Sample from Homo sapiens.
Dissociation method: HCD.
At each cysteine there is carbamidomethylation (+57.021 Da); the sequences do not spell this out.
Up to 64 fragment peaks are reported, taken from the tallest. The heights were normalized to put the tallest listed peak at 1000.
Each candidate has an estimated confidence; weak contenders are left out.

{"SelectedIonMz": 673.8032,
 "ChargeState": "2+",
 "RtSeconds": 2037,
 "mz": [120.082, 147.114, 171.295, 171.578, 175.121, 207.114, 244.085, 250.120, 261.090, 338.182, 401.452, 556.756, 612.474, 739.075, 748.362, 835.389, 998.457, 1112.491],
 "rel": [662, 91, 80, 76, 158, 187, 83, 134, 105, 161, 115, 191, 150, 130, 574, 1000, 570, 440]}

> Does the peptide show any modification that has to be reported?
Nope.

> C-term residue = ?
Arginine (R)

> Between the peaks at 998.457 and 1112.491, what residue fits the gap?
Gap of 114.034 observed, consistent with residue mass 114.043 for asparagine (N).

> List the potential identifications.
{"FSNYSSWHYR": "99%"}

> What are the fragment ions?
| m/z | ion |
|---|---|
| 120.082 | immonium F |
| 175.121 | y1 |
| 207.114 | a2 |
| 338.182 | y2 |
| 556.756 | y8²⁺ |
| 748.362 | y5 |
| 835.389 | y6 |
| 998.457 | y7 |
| 1112.491 | y8 |